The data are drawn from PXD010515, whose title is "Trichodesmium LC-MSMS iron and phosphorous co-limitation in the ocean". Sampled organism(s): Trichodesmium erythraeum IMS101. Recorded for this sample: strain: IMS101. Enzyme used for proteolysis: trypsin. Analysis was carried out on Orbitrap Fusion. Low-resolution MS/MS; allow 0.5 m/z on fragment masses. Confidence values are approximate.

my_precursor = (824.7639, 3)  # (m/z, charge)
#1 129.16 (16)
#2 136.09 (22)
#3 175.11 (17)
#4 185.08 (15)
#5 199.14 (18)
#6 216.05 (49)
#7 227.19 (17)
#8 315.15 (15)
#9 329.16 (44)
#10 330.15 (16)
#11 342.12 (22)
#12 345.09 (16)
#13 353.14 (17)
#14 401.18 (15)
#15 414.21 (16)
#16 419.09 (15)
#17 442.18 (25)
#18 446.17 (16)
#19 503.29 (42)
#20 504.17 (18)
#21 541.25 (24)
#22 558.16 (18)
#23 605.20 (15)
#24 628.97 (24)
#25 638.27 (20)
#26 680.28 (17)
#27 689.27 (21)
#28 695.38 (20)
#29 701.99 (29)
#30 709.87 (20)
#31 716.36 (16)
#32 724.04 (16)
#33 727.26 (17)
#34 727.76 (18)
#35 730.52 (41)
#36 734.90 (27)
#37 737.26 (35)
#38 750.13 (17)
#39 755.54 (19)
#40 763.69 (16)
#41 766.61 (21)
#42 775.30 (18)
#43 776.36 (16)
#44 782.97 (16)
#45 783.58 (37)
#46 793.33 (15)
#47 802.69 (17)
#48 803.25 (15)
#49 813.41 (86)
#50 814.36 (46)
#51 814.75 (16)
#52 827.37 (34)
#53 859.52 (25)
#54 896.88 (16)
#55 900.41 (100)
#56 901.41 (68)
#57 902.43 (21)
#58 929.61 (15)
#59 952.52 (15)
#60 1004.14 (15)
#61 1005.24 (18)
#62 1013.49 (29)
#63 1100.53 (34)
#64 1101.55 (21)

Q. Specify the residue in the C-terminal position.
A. Residue: arginine (R).

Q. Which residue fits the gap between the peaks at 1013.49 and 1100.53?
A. The observed gap, 87.04, agrees with the residue mass of serine (S), 87.03.

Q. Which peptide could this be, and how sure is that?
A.
1) TNILVVLNDNEM(ox)SISPNVGAISR: very high, 99%

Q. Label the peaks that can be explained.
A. 175.11 is y(1); 446.17 is y(4); 503.29 is y(5); 716.36 is y(7); 813.41 is y(8); 900.41 is y(9); 1013.49 is y(10); 1100.53 is y(11); 689.27 is y(13)++; 803.25 is y(15)++; 216.05 is b(2); 329.16 is b(3); 442.18 is b(4); 541.25 is b(5); 730.52 is b(13)++; 414.21 is a(4); 504.17 is y(5) isotope; 814.36 is y(8) isotope; 901.41 is y(9) isotope; 1101.55 is y(11) isotope

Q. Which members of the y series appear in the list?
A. y1, y4, y5, y7, y8, y9, y10, y11, y13 and y15.

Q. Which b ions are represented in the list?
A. b2, b3, b4, b5 and b13.

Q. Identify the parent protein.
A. 1-deoxy-D-xylulose-5-phosphate synthase (dxs, Q10ZY2), residues 165 to 187.

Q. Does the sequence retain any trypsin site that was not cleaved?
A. The peptide contains none.